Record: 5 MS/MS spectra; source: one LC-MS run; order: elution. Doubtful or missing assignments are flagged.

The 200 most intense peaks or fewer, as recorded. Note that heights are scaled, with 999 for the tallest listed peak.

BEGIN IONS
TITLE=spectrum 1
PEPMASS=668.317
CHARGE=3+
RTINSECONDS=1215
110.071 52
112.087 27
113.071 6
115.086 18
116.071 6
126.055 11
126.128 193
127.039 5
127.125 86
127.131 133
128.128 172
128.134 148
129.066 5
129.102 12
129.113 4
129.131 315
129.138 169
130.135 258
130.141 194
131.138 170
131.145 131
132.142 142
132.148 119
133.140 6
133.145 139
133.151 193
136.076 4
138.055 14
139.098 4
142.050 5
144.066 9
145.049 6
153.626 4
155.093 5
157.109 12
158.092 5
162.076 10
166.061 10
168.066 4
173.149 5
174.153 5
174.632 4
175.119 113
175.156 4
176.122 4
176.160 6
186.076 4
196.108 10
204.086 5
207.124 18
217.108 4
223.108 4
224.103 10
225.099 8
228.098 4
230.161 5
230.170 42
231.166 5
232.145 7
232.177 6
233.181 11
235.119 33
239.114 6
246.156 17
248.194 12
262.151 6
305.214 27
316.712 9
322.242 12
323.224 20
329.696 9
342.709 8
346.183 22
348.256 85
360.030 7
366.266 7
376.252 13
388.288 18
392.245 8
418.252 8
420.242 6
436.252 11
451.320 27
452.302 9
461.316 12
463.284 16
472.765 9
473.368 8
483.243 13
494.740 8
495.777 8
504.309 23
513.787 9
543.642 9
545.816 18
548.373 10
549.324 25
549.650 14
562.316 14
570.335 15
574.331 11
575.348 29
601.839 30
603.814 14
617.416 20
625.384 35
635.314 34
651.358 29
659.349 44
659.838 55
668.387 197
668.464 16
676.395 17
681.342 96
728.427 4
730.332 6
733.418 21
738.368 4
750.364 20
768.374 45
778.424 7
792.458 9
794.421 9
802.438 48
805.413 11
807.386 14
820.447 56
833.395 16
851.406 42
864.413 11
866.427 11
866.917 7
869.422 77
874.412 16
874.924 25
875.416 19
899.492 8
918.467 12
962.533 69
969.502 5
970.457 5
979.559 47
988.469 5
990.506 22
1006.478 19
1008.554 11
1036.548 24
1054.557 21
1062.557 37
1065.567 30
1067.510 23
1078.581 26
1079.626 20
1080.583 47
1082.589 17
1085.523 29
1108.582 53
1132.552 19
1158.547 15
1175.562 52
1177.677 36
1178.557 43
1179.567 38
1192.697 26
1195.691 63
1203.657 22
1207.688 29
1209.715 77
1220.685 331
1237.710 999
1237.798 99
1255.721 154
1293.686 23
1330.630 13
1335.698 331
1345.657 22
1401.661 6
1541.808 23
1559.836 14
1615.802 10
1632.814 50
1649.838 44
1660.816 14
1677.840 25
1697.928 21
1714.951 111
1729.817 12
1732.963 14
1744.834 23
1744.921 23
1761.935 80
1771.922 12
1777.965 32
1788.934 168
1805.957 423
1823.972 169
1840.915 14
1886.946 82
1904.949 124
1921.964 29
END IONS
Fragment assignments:
mz,ion
110.071,H immonium
112.087,R-NH3 immonium
126.128,reporter ion
127.125,reporter ion
127.131,reporter ion
128.128,reporter ion
128.134,reporter ion
129.113,R immonium
129.131,reporter ion
129.138,reporter ion
130.135,reporter ion
130.141,reporter ion
131.138,reporter ion
131.145,reporter ion
132.142,reporter ion
132.148,reporter ion
133.140,reporter ion
133.145,reporter ion
133.151,reporter ion
157.109,y1-H2O
158.092,y1-NH3
175.119,y1
176.122,y1 iso1
305.214,intact tag
346.183,y4
348.256,a1
376.252,b1
483.243,y5
494.740,y10-H2O 2+
504.309,b2
575.348,b3
676.395,b4
681.342,y7
733.418,b5
750.364,y8-H2O
768.374,y8
802.438,b6-H3PO4
851.406,y9-H2O
869.422,y9
899.492,b7-H3PO4
988.469,y10-H2O
1006.478,y10
1036.548,b8-H3PO4
1085.523,y11-H2O
1330.630,y14-H3PO4
Best candidate: [TMTpro]-AQATGS[Phospho]PHTSPTHGGGR
Match confidence: 0.75
Close rivals: [TMTpro]-AQATGSPHT[Phospho]SPTHGGGR (confidence 0.15)
Too few site-determining ions to place the modification firmly.
Measured neutral mass: 2001.929 Da

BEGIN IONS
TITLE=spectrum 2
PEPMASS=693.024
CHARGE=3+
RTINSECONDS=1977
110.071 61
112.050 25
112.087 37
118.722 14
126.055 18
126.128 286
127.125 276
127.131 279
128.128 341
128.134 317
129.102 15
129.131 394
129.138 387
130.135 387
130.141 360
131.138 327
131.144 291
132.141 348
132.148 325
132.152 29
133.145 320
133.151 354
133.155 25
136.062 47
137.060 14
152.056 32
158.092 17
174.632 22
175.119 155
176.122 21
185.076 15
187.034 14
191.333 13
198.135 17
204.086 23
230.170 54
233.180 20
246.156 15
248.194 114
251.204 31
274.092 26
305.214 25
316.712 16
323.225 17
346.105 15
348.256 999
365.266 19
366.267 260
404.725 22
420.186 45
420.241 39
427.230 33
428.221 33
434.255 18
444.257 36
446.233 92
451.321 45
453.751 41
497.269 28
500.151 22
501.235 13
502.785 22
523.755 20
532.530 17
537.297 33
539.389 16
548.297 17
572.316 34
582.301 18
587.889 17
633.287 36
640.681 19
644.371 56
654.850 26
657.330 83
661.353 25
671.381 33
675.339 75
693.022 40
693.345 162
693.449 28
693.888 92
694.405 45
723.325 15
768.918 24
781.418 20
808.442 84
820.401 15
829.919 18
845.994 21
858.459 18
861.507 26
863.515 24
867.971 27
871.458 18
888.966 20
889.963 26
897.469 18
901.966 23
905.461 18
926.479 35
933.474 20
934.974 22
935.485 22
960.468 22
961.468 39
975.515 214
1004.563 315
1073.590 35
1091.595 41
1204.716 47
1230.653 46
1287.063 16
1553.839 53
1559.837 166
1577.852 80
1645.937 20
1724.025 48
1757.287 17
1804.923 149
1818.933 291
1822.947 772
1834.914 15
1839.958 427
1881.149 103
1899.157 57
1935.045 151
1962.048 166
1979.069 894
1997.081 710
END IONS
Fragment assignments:
mz,ion
110.071,H immonium
112.087,R-NH3 immonium
126.128,reporter ion
127.125,reporter ion
127.131,reporter ion
128.128,reporter ion
128.134,reporter ion
129.131,reporter ion
129.138,reporter ion
130.135,reporter ion
130.141,reporter ion
131.138,reporter ion
131.144,reporter ion
132.141,reporter ion
132.148,reporter ion
132.152,reporter ion
133.145,reporter ion
133.151,reporter ion
133.155,reporter ion
158.092,y1-NH3
175.119,y1
176.122,y1 iso1
246.156,y2
305.214,intact tag
404.725,y7 2+
420.241,b1
427.230,y4-NH3
444.257,y4
453.751,b5 2+
502.785,y9 2+
537.297,y10-H3PO4 2+
572.316,y5
654.850,b9-H3PO4 2+
671.381,y6
693.022,p 3+
808.442,y7
820.401,y14-H2O 2+
975.515,b6-H3PO4
1004.563,y9
1073.590,y10-H3PO4
1559.837,y14-H3PO4
Best candidate: [TMTpro]-DTTQRS[Phospho]PVHVQPTAR
Match confidence: 0.95
Mods: a TMTpro tag on the N-terminus and phosphorylation on S6
Molecular formula: C78[13C]7H143N26[15N]2O30P
Protein match: AHNAK nucleoprotein 2 (Ahnak2, A0A8I6AAE1)
Measured neutral mass: 2076.050 Da
Order not fixed by the main ion series: T2-R5, P7-V8, P12-T13

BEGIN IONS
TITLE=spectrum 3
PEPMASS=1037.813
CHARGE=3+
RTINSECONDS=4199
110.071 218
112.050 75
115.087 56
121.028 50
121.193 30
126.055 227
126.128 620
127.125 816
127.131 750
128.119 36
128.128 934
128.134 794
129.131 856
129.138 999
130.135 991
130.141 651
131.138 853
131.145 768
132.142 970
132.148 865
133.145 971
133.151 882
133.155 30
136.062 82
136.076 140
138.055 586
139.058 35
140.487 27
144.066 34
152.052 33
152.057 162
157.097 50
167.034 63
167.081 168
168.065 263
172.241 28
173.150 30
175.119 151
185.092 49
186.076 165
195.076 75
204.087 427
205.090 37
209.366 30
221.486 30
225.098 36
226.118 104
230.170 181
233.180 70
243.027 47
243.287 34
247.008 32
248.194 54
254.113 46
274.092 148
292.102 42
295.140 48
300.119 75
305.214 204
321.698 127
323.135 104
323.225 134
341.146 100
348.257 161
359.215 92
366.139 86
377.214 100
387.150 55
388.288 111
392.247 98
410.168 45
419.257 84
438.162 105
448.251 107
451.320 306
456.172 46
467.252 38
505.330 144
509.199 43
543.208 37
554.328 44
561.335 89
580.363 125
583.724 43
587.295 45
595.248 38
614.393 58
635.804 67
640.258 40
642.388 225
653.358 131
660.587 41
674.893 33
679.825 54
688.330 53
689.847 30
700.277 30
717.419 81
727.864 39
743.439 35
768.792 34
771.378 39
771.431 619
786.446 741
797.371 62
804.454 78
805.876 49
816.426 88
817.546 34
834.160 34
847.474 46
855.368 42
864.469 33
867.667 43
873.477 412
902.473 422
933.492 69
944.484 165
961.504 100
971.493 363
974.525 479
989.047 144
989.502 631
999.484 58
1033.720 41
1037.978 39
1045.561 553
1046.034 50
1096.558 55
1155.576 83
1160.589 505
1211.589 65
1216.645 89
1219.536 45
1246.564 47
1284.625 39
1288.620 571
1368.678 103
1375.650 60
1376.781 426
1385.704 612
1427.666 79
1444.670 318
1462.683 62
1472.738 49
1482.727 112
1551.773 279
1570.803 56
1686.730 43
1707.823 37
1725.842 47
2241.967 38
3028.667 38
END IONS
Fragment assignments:
mz,ion
110.071,H immonium
126.128,reporter ion
127.125,reporter ion
127.131,reporter ion
128.128,reporter ion
128.134,reporter ion
129.131,reporter ion
129.138,reporter ion
130.135,reporter ion
130.141,reporter ion
131.138,reporter ion
131.145,reporter ion
132.142,reporter ion
132.148,reporter ion
133.145,reporter ion
133.151,reporter ion
133.155,reporter ion
157.097,int. SP-CO
167.081,int. SP-H2O
175.119,y1
185.092,int. SP
226.118,int. PQ
300.119,int. PSD
305.214,intact tag
321.698,b3 2+
341.146,int. PQD
377.214,y3
387.150,int. SPSD
392.247,b1
448.251,y4
505.330,b2
561.335,y5
587.295,b8 2+
614.393,a3
635.804,b9-H2O 2+
642.388,b3
688.330,b10 2+
727.864,y14-H3PO4 2+
743.439,a4
771.431,b4
786.446,y7
873.477,y8
902.473,b5
961.504,a6
971.493,b6-H2O
974.525,y9
989.502,b6
1045.561,y10
1155.576,b8-H2O
1160.589,y11
1288.620,b9
1368.678,y13-NH3
1375.650,b10
1385.704,y13
1444.670,b11-H2O
1462.683,b11
1551.773,y15-H3PO4
1725.842,y17-H3PO4
Best candidate: [TMTpro]-SLHEMSPSDSSPS[Phospho]PQDATSPQLATTR
Match confidence: 0.90
Close rivals: [TMTpro]-SLHEMSPSDSS[Phospho]PSPQDATSPQLATTR (confidence 0.05)
Too few site-determining ions to place the modification firmly.
Mods: a TMTpro tag on the N-terminus and phosphorylation on S13
Molecular formula: C119[13C]7H205N34[15N]2O51PS
Protein match: TIAM Rac1 associated GEF 1 (Tiam1, A0ABK0LCY7)
Measured neutral mass: 3110.417 Da
Order not fixed by the main ion series: P7-S8, P12-S13, P14-Q15, P20-Q21

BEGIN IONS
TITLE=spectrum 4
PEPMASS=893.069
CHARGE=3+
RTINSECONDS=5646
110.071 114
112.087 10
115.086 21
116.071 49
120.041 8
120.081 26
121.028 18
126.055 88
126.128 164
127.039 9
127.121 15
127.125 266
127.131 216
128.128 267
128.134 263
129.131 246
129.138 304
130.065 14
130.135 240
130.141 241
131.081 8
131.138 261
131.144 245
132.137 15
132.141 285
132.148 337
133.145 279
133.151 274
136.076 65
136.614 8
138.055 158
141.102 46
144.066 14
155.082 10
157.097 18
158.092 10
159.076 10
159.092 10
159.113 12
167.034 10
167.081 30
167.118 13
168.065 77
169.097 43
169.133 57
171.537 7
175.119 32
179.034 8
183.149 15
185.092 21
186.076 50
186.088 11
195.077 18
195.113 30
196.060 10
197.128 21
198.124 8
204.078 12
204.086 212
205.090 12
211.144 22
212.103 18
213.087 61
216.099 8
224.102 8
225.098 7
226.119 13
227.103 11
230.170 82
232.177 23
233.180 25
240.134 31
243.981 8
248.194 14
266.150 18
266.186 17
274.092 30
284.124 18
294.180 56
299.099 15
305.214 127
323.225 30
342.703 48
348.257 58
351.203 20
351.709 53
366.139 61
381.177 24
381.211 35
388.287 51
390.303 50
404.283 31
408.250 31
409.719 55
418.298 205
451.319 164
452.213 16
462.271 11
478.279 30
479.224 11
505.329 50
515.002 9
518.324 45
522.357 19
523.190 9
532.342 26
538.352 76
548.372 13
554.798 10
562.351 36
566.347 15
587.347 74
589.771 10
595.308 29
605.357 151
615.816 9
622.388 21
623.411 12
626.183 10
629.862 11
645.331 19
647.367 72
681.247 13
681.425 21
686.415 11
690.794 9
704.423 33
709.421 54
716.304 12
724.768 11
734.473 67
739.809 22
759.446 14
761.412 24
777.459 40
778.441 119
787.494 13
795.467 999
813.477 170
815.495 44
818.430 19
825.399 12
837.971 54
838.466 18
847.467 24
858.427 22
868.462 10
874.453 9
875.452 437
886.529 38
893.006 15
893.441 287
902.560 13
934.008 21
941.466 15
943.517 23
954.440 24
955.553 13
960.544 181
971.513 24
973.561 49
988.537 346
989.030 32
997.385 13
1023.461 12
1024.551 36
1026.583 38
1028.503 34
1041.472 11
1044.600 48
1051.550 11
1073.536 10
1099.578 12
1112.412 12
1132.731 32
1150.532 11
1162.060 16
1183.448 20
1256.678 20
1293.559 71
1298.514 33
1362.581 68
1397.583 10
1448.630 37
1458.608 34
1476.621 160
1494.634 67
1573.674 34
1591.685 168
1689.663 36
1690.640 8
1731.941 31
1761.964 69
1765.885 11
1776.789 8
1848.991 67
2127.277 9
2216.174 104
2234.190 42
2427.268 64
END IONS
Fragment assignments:
mz,ion
110.071,H immonium
116.071,y1
126.128,reporter ion
127.121,reporter ion
127.125,reporter ion
127.131,reporter ion
128.128,reporter ion
128.134,reporter ion
129.131,reporter ion
129.138,reporter ion
130.135,reporter ion
130.141,reporter ion
131.138,reporter ion
131.144,reporter ion
132.137,reporter ion
132.141,reporter ion
132.148,reporter ion
133.145,reporter ion
133.151,reporter ion
212.103,y2-H2O
213.087,y2-NH3
294.180,int. PPV
305.214,intact tag
381.211,int. PPVS
390.303,a1
418.298,b1
532.342,b2
595.308,int. PPVSVD
647.367,b3
761.412,b4
818.430,b5
858.427,b6-NH3
875.452,b6
960.544,a7
971.513,b7-NH3
988.537,b7
997.385,y9-H3PO4
1112.412,y10-H3PO4
1298.514,y12-H3PO4
1397.583,y13-H3PO4
1494.634,y14-H3PO4
1591.685,y15-H3PO4
1689.663,y15
Best candidate: [TMTpro]-LNDNGGLPPVSVDTEES[Phospho]HDSNP
Match confidence: 0.40
Close rivals: [TMTpro]-LNDNGGLPPVSVDT[Phospho]EESHDSNP (confidence 0.20); [TMTpro]-LNDNGGLPPVSVDTEESHDS[Phospho]NP (confidence 0.15); [TMTpro]-LNDNGGLPPVS[Phospho]VDTEESHDSNP (confidence 0.15)
Too few site-determining ions to place the modification firmly.
Protein match: Neuronal-specific septin-3 (Sept3, A6HT55)
Measured neutral mass: 2676.185 Da

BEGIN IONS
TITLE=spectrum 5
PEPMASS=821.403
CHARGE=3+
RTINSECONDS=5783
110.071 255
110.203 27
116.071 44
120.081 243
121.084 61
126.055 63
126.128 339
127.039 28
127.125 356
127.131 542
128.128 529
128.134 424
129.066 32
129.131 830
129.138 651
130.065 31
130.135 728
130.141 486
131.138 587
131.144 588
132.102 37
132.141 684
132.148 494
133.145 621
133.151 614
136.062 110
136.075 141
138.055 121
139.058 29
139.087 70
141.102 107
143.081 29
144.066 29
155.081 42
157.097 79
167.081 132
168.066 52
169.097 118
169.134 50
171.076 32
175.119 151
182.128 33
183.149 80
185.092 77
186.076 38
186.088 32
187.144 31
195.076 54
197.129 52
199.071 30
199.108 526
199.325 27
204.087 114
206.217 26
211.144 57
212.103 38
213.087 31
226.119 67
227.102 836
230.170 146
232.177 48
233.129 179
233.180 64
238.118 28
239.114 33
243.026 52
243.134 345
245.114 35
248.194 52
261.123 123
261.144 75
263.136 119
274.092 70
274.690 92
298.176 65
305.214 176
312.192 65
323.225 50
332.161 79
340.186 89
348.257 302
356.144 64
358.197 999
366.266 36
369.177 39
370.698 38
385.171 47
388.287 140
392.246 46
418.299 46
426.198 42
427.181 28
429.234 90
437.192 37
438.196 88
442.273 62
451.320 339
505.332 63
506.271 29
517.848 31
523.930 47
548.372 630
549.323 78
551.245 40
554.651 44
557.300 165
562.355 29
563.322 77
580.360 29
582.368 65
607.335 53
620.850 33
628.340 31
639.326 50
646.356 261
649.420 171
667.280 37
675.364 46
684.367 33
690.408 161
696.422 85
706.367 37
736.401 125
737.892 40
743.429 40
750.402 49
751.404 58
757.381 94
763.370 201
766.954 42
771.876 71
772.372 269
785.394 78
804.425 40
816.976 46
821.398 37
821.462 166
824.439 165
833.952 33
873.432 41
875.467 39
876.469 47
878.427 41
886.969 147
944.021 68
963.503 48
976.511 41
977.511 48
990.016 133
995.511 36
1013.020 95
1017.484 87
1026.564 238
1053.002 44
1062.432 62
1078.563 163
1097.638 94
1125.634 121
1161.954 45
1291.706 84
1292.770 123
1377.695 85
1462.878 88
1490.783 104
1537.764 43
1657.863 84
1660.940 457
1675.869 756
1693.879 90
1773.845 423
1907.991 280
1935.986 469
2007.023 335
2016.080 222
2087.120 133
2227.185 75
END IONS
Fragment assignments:
mz,ion
110.071,H immonium
126.128,reporter ion
127.125,reporter ion
127.131,reporter ion
128.128,reporter ion
128.134,reporter ion
129.131,reporter ion
129.138,reporter ion
130.135,reporter ion
130.141,reporter ion
131.138,reporter ion
131.144,reporter ion
132.141,reporter ion
132.148,reporter ion
133.145,reporter ion
133.151,reporter ion
136.075,Y immonium
243.134,y2-H2O
261.144,y2
305.214,intact tag
332.161,int. PYA
340.186,y3-H2O
358.197,y3
385.171,int. PTGE
429.234,y4
442.273,b1
557.300,b2
563.322,b7 2+
628.340,b3
646.356,b9-H3PO4 2+
757.381,b4
785.394,b11-H2O 2+
804.425,y15-H3PO4 2+
821.398,p 3+
878.427,b13-H2O 2+
886.969,b14-H3PO4 2+
1017.484,b15 2+
1026.564,b6
1053.002,b16 2+
1097.638,a7
1125.634,b7
1291.706,b9-H3PO4
1675.869,b13-H3PO4
1773.845,b13
1935.986,b15-H3PO4
2007.023,b16-H3PO4
Best candidate: [TMTpro]-HDAELRVPS[Phospho]PTGEPYAPEL
Match confidence: 0.98
Mods: a TMTpro tag on the N-terminus and phosphorylation on S9
Molecular formula: C100[13C]7H166N25[15N]2O37P
Protein match: Molybdate-anion transporter (Mfsd5, B1WC12)
Measured neutral mass: 2461.187 Da
Order not fixed by the main ion series: L5-R6, P8-E13, P14-Y15, E18-L19

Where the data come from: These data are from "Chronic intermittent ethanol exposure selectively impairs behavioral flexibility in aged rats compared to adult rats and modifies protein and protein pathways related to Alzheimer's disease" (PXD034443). The sample under study is from Rattus norvegicus. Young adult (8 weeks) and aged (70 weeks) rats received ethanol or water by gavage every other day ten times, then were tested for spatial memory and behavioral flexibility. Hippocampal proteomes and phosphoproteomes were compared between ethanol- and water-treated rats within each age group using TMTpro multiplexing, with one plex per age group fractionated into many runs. The sample: material: hippocampus; time: aged (70 weeks old at start); extract: phosphopeptide enrichment; tmt mix: ethanol gavage and water gavage rats; fraction: 5. Proteins were subjected to digestion with trypsin. Instrument of acquisition: Q Exactive HF.